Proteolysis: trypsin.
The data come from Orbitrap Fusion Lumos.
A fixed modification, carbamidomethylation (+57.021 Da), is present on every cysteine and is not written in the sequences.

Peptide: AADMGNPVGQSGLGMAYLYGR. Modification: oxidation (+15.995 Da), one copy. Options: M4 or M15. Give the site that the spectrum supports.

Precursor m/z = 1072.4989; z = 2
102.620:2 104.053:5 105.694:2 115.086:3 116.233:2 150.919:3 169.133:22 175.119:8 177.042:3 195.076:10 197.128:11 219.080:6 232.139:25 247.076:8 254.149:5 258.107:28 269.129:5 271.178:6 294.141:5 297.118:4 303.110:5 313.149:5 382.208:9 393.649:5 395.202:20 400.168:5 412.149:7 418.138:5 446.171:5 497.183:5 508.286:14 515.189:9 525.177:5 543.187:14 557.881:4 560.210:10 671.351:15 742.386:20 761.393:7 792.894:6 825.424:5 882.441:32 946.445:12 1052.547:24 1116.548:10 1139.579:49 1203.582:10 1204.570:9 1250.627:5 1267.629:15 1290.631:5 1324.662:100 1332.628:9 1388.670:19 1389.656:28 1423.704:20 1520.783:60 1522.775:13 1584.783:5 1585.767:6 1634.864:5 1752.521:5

Site = M15; peptide = AADMGNPVGQSGLGM[Oxidation]AYLYGR. Compatible with y8 at 946.445, y11 at 1203.582 and y13 at 1388.670: M15. Not compatible: M4.

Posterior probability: 0.99
Interpreted peaks: 175.119 -> y1 | 232.139 -> y2 | 395.202 -> y3 | 508.286 -> y4 | 671.351 -> y5 | 742.386 -> y6 | 946.445 -> y8 | 1116.548 -> y10 | 1203.582 -> y11 | 1388.670 -> y13 | 1584.783 -> y15 | 792.894 -> y15++ | 258.107 -> b3 | 446.171 -> b5 | 560.210 -> b6 | 825.424 -> y7-CH4SO | 882.441 -> y8-CH4SO | 1052.547 -> y10-CH4SO | 1139.579 -> y11-CH4SO | 1324.662 -> y13-CH4SO | 1520.783 -> y15-CH4SO | 543.187 -> b6-NH3 | 115.086 -> a2 | 254.149 -> int. PVG | 303.110 -> int. MGN | 382.208 -> int. PVGQ | 418.138 -> int. DMGN | 104.053 -> imm(M)